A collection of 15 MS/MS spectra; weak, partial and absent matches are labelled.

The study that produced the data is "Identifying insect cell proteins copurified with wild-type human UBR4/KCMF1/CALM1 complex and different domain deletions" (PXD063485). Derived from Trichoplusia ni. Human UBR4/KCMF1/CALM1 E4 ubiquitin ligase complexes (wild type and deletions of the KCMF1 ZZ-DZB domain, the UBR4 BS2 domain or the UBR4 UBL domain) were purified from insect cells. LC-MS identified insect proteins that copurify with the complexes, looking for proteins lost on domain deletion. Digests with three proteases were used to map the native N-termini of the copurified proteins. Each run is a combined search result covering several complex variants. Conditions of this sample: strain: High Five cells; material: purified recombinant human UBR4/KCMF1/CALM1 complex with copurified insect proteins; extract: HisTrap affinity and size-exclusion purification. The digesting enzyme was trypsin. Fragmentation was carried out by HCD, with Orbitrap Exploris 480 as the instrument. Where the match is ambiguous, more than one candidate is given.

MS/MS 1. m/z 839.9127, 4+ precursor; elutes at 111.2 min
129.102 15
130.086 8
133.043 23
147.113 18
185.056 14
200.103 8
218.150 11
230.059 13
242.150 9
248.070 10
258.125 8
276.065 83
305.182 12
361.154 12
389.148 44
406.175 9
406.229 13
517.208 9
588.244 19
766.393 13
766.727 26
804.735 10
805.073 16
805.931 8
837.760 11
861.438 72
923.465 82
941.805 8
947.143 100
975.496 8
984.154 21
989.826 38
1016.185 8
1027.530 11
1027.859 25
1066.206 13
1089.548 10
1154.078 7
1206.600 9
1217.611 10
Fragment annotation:
147.113 → y1
218.150 → y2
305.182 → y3
406.229 → y4
805.931 → y15++
766.393 → y21+++
1206.600 → y22++
804.735 → y22+++
837.760 → y23+++
861.438 → y24+++
923.465 → y25+++
947.143 → y26+++
989.826 → y27+++
1027.530 → y28+++
276.065 → b2
389.148 → b3
517.208 → b4
588.244 → b5
129.102 → y1-H2O
130.086 → y1-NH3
133.043 → a1
248.070 → a2
361.154 → a3
200.103 → int. QA
242.150 → int. LQ
258.125 → int. AW
766.727 → y21+++ 13C
805.073 → y22+++ 13C
1027.859 → y28+++ 13C
Candidate: C(cam)DLQAWAVDMAQAREVARSYGVPFVETSAK at M+1
Match confidence: 90%
Also possible: none
PTMs: carbamidomethylation on C1 | Precursor neutral mass: 3355.622 Da (M+1 peak)

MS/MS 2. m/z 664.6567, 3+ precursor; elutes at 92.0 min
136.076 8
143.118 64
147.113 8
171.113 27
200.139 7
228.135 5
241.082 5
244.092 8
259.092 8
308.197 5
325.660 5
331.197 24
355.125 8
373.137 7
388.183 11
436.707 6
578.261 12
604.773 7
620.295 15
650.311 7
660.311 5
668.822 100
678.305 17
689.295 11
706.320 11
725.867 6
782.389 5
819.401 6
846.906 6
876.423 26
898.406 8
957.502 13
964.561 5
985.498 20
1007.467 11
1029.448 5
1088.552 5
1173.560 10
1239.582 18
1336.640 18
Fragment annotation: no ion series assigned
Candidate: no reliable match
Precursor neutral mass: 1990.948 Da

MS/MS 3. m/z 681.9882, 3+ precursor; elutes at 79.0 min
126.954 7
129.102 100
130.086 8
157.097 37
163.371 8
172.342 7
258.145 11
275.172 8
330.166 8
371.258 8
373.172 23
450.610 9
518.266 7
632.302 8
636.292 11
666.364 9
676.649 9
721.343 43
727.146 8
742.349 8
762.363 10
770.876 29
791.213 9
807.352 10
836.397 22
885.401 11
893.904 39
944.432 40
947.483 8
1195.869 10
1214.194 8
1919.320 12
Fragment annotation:
275.172 → y2
632.302 → y7
636.292 → y11++
721.343 → y13++
770.876 → y14++
836.397 → y15++
893.904 → y16++
944.432 → y17++
157.097 → b1
258.145 → b2
373.172 → b3
885.401 → b16++
130.086 → y1-NH3
762.363 → y14-NH3++
129.102 → a1
Candidate: (carb)-ITDMVAVRHWC(cam)GGGGEQK
Match confidence: 85%
Also possible: something else - 15%
PTMs: carbamylation on the N-terminus and carbamidomethylation on C11 | Precursor neutral mass: 2042.943 Da

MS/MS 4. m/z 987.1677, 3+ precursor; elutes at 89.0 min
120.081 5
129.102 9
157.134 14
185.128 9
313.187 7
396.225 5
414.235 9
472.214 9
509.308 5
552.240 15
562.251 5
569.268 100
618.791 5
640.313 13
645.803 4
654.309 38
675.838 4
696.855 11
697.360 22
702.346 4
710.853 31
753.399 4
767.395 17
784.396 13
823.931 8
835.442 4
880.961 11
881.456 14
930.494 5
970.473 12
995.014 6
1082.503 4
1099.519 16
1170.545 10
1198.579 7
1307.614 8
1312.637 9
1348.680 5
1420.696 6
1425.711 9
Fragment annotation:
472.214 → y4
569.268 → y5
697.360 → y6
784.396 → y7
970.473 → y8
1099.519 → y9
1198.579 → y10
1312.637 → y11
1425.711 → y12
185.128 → b2
313.187 → b3
414.235 → b4
835.442 → b8
1170.545 → b11
1307.614 → b12
654.309 → b12++
1420.696 → b13
710.853 → b13++
767.395 → b14++
823.931 → b15++
880.961 → b16++
930.494 → b17++
995.014 → b18++
552.240 → y5-NH3
396.225 → b4-H2O
509.308 → b5-H2O
645.803 → b12-NH3++
702.346 → b13-NH3++
157.134 → a2
881.456 → b16++ 13C
Candidate: AIQTLNGHGYDHLILNVEWSKPPQNN at M+1
Match confidence: 99%
Also possible: none
PTMs: none | Precursor neutral mass: 2958.481 Da (M+1 peak)

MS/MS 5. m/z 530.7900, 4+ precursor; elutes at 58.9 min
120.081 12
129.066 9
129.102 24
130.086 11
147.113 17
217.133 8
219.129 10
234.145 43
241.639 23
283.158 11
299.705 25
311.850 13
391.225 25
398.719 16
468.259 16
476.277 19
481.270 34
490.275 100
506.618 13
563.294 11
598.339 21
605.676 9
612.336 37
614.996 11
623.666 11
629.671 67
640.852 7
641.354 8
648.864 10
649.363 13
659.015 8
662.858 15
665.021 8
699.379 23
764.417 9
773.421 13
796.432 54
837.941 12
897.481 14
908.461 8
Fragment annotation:
147.113 → y1
234.145 → y2
699.379 → y6
796.432 → y7
398.719 → y7++
897.481 → y8
391.225 → b7++
490.275 → b9++
612.336 → b11++
662.858 → b12++
629.671 → b17+++
129.102 → y1-H2O
130.086 → y1-NH3
764.417 → b7-NH3
481.270 → b9-H2O++
563.294 → int. PPRPD
120.081 → imm(F)
Candidate: (carb)-GRRALPSPTPFTPPRPDSK
Match confidence: 25%
Also possible: something else - 75%
Precursor neutral mass: 2119.131 Da

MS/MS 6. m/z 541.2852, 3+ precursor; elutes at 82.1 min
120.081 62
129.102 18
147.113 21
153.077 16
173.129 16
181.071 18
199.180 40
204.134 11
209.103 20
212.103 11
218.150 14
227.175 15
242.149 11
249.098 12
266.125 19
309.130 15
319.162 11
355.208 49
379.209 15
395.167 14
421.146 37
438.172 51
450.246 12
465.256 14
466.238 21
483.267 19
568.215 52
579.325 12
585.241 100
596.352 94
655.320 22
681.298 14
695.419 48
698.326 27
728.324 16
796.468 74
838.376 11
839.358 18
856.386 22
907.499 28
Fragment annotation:
147.113 → y1
218.150 → y2
355.208 → y3
483.267 → y4
596.352 → y5
695.419 → y6
796.468 → y7
181.071 → b1
309.130 → b2
438.172 → b3
585.241 → b4
698.326 → b5
129.102 → y1-H2O
465.256 → y4-H2O
466.238 → y4-NH3
579.325 → y5-NH3
907.499 → y8-NH3
421.146 → b3-NH3
568.215 → b4-NH3
681.298 → b5-NH3
153.077 → a1
209.103 → int. HA
242.149 → int. LQ
266.125 → int. QH
379.209 → int. LQH
450.246 → int. LQHA
120.081 → imm(F)
Candidate: (carb)-HQEFLQTVLQHAK
Match confidence: 90%
Also possible: none
PTMs: carbamylation on the N-terminus | Precursor neutral mass: 1620.834 Da

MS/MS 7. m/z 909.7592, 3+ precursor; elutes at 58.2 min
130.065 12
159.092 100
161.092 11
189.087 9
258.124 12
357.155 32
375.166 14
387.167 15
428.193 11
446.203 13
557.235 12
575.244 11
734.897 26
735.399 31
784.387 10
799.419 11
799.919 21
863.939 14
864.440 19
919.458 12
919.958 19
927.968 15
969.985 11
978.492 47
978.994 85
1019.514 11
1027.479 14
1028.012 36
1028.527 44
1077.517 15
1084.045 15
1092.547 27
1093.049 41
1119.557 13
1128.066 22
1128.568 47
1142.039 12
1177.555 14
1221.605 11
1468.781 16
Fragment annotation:
1027.479 → y17++
189.087 → b2
375.166 → b3
446.203 → b4
575.244 → b5
1468.781 → y13-H3PO4
734.897 → y13-H3PO4++
799.419 → y14-H3PO4++
863.939 → y15-H3PO4++
927.968 → y16-H3PO4++
978.492 → y17-H3PO4++
1092.547 → y19-H3PO4++
1128.066 → y20-H3PO4++
357.155 → b3-H2O
428.193 → b4-H2O
557.235 → b5-H2O
161.092 → a2
258.124 → int. WA
387.167 → int. WAE
159.092 → imm(W)
735.399 → y13-H3PO4++ 13C
799.919 → y14-H3PO4++ 13C
864.440 → y15-H3PO4++ 13C
978.994 → y17-H3PO4++ 13C
1093.049 → y19-H3PO4++ 13C
1128.568 → y20-H3PO4++ 13C
Candidate: TSWAEVTQEEPNSSNQRKLS(ph)VEK
Match confidence: 45%
Also possible: TSWAEVTQEEPNSS(ph)NQRKLSVEK - 20%; TSWAEVTQEEPNS(ph)SNQRKLSVEK - 15%; something else - 20%
Precursor neutral mass: 2726.256 Da

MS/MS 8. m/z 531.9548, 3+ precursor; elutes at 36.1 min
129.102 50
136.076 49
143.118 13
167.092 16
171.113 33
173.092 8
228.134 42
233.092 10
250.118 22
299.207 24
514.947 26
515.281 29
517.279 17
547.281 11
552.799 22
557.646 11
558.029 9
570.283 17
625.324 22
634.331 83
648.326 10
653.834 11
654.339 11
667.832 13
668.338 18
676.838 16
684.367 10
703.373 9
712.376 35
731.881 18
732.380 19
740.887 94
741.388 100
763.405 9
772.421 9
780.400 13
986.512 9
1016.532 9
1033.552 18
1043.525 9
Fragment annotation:
780.400 → y7
1033.552 → y9
517.279 → y9++
552.799 → y10++
634.331 → y11++
712.376 → y13++
740.887 → y14++
171.113 → b2
228.134 → b3
129.102 → y1-H2O
1016.532 → y9-NH3
625.324 → y11-H2O++
703.373 → y13-H2O++
731.881 → y14-H2O++
732.380 → y14-NH3++
143.118 → a2
136.076 → imm(Y)
741.388 → y14++ 13C
Candidate: LGGVYAPRPSTGPH(cam)K
Match confidence: 65%
Also possible: something else - 35%
Precursor neutral mass: 1592.843 Da

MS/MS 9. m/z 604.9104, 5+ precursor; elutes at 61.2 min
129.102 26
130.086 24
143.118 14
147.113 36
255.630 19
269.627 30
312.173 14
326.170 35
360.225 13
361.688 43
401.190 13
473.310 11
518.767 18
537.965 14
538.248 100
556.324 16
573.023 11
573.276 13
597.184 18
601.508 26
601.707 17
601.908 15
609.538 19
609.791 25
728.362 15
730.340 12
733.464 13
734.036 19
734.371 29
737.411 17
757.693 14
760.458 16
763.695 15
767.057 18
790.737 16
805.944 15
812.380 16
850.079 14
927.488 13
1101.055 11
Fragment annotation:
147.113 → y1
360.225 → y3
473.310 → y4
733.464 → y6
737.411 → y13++
805.944 → y14++
927.488 → y16++
734.036 → y19+++
767.057 → y20+++
790.737 → y21+++
401.190 → b3
538.248 → b4
269.627 → b4++
326.170 → b5++
361.688 → b6++
518.767 → b9++
730.340 → b19+++
812.380 → b21+++
850.079 → b22+++
129.102 → y1-H2O
130.086 → y1-NH3
601.508 → prec-NH3^5
601.707 → prec-NH3^5 13C
601.908 → prec-NH3^5 13C2
734.371 → y19+++ 13C
Candidate: (carb)-SNRHIAVTNMNEHSSRSHSVFLINVK
Match confidence: 85%
Also possible: something else - 15%
PTMs: carbamylation on the N-terminus | Precursor neutral mass: 3019.516 Da

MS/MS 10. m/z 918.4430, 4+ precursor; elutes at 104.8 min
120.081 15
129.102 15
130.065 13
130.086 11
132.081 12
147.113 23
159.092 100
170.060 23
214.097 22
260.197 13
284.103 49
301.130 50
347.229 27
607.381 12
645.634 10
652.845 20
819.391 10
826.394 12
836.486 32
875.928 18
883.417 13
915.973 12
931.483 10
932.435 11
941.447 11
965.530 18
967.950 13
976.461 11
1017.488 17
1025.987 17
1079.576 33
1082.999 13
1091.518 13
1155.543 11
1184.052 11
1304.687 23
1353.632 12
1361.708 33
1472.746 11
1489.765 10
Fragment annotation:
147.113 → y1
260.197 → y2
347.229 → y3
607.381 → y5
836.486 → y7
965.530 → y8
1079.576 → y9
1304.687 → y11
652.845 → y11++
1361.708 → y12
1489.765 → y13
301.130 → b2
976.461 → b17++
1025.987 → b18++
1091.518 → b19++
1155.543 → b20++
1184.052 → b21++
1353.632 → b24++
129.102 → y1-H2O
130.086 → y1-NH3
1472.746 → y13-NH3
284.103 → b2-NH3
967.950 → b17-NH3++
1017.488 → b18-NH3++
1082.999 → b19-NH3++
120.081 → imm(F)
159.092 → imm(W)
Candidate: WNLNN(deam)GVTLVARC(cam)EHDAVMQGPQNETQFLSIK
Match confidence: 70%
Also possible: WNLN(deam)NGVTLVARC(cam)EHDAVMQGPQNETQFLSIK - 15%; something else - 15%
Precursor neutral mass: 3669.743 Da

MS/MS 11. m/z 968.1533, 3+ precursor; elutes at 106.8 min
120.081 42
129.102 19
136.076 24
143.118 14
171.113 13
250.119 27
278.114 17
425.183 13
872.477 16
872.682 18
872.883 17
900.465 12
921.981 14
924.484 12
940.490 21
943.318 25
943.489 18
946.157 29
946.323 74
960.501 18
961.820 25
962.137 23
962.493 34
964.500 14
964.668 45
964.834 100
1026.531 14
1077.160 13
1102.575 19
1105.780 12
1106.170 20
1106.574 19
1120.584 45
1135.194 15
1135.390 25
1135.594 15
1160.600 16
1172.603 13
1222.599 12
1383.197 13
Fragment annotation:
1120.584 → y10
278.114 → b2
425.183 → b3
1106.574 → b9
129.102 → y1-H2O
250.119 → a2
961.820 → prec-NH3+++
120.081 → imm(F)
136.076 → imm(Y)
Candidate: NYFINRQGLDLDMSIPMQYGIAVNK at M+2
Match confidence: 55%
Also possible: something else - 45%
Precursor neutral mass: 2901.438 Da (M+2 peak)

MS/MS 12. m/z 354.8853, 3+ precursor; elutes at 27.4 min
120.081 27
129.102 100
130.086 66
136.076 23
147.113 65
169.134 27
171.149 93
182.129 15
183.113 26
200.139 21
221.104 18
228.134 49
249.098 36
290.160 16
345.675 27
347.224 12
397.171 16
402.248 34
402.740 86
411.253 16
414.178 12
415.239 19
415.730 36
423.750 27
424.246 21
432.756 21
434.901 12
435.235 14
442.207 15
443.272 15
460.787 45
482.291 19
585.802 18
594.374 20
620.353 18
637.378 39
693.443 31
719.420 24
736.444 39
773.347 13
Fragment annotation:
147.113 → y1
594.374 → y4
693.443 → y5
347.224 → y5++
411.253 → y6++
460.787 → y7++
129.102 → y1-H2O
130.086 → y1-NH3
402.740 → y6-NH3++
136.076 → imm(Y)
Candidate: (carb)-VVQVYRKK
Match confidence: 85%
Also possible: something else - 15%
PTMs: carbamylation on the N-terminus | Precursor neutral mass: 1061.634 Da

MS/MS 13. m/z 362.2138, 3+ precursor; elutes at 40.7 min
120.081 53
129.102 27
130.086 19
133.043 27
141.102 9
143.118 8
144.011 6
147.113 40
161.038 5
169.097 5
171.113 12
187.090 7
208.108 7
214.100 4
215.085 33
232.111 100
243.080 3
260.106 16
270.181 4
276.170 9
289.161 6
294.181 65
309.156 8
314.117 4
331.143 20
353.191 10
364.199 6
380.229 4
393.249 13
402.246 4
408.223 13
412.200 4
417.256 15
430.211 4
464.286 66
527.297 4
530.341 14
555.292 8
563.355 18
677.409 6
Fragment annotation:
147.113 → y1
417.256 → y3
530.341 → y4
677.409 → y5
309.156 → b3
408.223 → b4
555.292 → b5
129.102 → y1-H2O
130.086 → y1-NH3
380.229 → y6-NH3++
208.108 → b2-H2O
527.297 → a5
120.081 → imm(F)
Candidate: QPT(-h2o)VFLNRK
Match confidence: 80%
Also possible: something else - 20%
Precursor neutral mass: 1083.620 Da

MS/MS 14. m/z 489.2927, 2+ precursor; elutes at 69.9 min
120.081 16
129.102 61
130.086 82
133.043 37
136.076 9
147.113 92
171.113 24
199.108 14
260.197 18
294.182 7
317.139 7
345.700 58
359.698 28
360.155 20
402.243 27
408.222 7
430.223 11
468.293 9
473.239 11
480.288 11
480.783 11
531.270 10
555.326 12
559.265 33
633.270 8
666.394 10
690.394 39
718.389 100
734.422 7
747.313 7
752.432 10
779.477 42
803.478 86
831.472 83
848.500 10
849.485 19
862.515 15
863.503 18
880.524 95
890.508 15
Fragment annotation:
147.113 → y1
260.197 → y2
666.394 → y5
779.477 → y6
880.524 → y7
199.108 → b2
468.293 → b4
555.326 → b5
718.389 → b6
359.698 → b6++
831.472 → b7
129.102 → y1-H2O
130.086 → y1-NH3
862.515 → y7-H2O
863.503 → y7-NH3
294.182 → b3-H2O
171.113 → a2
690.394 → a6
803.478 → a7
480.288 → prec-H2O++
480.783 → prec-NH3++
136.076 → imm(Y)
Candidate: PTIRSYLK
Match confidence: 99%
Also possible: none
PTMs: none | Precursor neutral mass: 976.571 Da

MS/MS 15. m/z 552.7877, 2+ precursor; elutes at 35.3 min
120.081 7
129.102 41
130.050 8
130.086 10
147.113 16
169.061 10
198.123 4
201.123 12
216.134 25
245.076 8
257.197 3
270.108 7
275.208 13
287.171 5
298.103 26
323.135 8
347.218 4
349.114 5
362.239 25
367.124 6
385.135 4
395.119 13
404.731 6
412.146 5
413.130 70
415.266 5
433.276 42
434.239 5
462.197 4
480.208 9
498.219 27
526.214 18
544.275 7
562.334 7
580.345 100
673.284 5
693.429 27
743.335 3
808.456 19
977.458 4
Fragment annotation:
147.113 → y1
275.208 → y2
362.239 → y3
433.276 → y4
580.345 → y5
693.429 → y6
347.218 → y6++
808.456 → y7
404.731 → y7++
412.146 → b4
743.335 → b7
129.102 → y1-H2O
130.086 → y1-NH3
257.197 → y2-H2O
415.266 → y4-H2O
562.334 → y5-H2O
169.061 → b2-NH3
395.119 → b4-NH3
544.275 → prec-NH3++
198.123 → int. SK-H2O
216.134 → int. SK
287.171 → int. ASK
434.239 → int. FASK
120.081 → imm(F)
Candidate: QGE(-h2o)DIFASKK
Match confidence: 85%
Also possible: something else - 15%
PTMs: dehydration on E3 | Precursor neutral mass: 1103.561 Da